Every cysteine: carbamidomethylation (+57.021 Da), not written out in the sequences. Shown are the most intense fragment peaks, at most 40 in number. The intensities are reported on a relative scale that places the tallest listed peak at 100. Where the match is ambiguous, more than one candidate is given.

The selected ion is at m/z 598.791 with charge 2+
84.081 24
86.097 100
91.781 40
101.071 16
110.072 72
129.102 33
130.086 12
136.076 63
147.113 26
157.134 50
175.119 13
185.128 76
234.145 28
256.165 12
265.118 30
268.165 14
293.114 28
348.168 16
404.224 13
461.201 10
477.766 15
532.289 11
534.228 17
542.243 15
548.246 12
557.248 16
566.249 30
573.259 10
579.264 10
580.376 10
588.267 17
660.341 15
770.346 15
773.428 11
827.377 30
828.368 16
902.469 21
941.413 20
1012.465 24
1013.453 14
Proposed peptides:
* IAANGGGYCVSK	99%
Modifications: only the fixed ones | Monoisotopic mass: 1195.5656 Da | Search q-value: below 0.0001 | Protein's organism: Mus musculus | Neutral mass: 1195.567 Da | Residues the ladder does not order: G6-V10
Identified fragments: Imm-K-NH3 = 84.081 | Imm-L/I = 86.097 | y(1)-H2O = 129.102 | y(1)-NH3 = 130.086 | Imm-Y = 136.076 | y(1) = 147.113 | a(2) = 157.134 | b(2) = 185.128 | y(2) = 234.145 | b(3) = 256.165 | y(11)++ = 542.243 | y(7) = 770.346 | y(8) = 827.377 | y(9) = 941.413

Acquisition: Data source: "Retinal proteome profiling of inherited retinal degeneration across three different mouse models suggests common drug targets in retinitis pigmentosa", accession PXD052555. The sample originates from Mus musculus. Frozen retinas ground in liquid nitrogen, lysed in SDC buffer, reduced with TCEP, alkylated with chloroacetamide, digested with Lys-C and trypsin, desalted on C18; label-free DDA LC-MS/MS on Q Exactive, MaxQuant/MaxLFQ quantification. For digestion, trypsin was used. Which instrument and fragmentation? Q Exactive and HCD.